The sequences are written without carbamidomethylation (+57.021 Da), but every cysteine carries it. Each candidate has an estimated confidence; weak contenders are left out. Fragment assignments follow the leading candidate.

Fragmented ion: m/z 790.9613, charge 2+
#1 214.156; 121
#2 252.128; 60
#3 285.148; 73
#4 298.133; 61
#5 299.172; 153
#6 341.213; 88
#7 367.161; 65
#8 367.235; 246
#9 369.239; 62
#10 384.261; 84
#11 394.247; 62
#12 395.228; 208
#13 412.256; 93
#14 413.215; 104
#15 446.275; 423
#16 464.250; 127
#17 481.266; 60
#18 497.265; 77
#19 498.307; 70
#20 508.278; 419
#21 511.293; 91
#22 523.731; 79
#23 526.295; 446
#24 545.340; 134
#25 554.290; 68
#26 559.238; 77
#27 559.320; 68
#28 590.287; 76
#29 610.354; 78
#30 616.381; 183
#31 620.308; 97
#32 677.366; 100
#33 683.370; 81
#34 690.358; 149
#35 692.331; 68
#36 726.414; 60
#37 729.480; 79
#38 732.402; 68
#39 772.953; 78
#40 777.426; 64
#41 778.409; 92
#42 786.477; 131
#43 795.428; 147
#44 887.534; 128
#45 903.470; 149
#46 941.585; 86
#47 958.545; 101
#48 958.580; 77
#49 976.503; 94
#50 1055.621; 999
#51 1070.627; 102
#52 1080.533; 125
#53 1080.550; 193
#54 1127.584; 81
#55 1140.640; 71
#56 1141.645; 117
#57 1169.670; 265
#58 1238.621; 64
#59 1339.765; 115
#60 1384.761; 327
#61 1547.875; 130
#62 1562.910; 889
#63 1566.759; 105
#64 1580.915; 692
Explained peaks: 446.275: y_3 +WLK, 545.340: y_4 +V, 616.381: y_5 +A, 729.480: y_6 +L, 786.477: y_7 +G, 887.534: y_8 +T, 958.580: y_9 +A, 1055.621: y_10 +P, 1169.670: y_11 +N, 1339.765: y_13 +GL, 299.172: b_3 +QLG, 412.256: b_4 +L, 526.295: b_5 +N, 795.428: b_8 +PAT, 394.247: b_4-H2O, 395.228: b_4-NH3, 508.278: b_5-H2O, 677.366: b_7-NH3, 777.426: b_8-H2O, 778.409: b_8-NH3, 214.156: a_2, 384.261: a_4, 1580.915: precursor
Putative peptide: QLGLNPATGLAVWLK, 99%
Modifications: none; Calculated monoisotopic mass: 1579.9086 Da; Explained intensity: 52%; Organism: Caulobacter vibrioides; Neutral mass: 1579.908 Da; Order not fixed by the main ion series: Q1-L2, W13-K15

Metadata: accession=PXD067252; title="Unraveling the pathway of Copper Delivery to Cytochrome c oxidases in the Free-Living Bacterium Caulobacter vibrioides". This one is from Caulobacter vibrioides NA1000. The digesting enzyme was trypsin. Mass spectrometer used: timsTOF Pro.